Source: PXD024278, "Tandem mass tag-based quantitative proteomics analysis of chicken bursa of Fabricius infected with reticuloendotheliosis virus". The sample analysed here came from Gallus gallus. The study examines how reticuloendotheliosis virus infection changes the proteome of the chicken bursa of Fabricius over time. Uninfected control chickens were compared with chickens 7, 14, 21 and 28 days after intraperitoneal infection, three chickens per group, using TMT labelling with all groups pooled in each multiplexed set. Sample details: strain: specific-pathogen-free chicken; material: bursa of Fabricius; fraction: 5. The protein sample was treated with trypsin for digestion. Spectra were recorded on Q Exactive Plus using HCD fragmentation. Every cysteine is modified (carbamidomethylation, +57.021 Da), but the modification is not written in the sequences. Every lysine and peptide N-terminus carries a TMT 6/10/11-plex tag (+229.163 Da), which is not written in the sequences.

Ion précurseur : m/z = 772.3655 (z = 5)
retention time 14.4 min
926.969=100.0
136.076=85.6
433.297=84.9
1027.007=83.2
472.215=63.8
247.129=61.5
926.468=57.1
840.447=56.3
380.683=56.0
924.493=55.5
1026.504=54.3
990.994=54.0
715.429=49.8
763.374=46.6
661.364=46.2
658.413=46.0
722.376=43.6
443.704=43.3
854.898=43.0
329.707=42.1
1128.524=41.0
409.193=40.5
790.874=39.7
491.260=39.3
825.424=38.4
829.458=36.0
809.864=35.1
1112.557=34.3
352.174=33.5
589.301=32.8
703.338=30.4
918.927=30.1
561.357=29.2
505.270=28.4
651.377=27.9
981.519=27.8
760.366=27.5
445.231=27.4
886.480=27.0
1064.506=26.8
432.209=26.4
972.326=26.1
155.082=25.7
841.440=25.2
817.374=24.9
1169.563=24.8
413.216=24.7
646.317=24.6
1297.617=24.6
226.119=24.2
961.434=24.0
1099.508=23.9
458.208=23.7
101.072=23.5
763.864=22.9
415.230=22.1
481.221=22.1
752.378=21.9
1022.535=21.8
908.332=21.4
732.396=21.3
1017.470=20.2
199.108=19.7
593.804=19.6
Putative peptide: ASYGSGYQSHQGQQQQSYSQNQYGSYGPQGK picked at isotope +1
Est. probability: 90%
Other possibilities: -
Theoretical neutral mass: 3855.7879 Da
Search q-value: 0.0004
From protein: Interleukin enhancer binding factor 3-like protein (ILF3, I3VQH4)
Stretches of unproven order: A1-G6, Y7-Q13, Q16-Y23, G24-Y26, G30-K31
Fragment ions:
immonium Q	101.072
immonium Y	136.076
y4(2+)	329.707
y2	433.297
int. QQQS	472.215
y3	561.357
y4	658.413
y5	715.429
b6	752.378
b13(2+)	790.874
b14(2+)	854.898
b15(2+)	918.927
b17-18(2+)	1017.470
y8	1022.535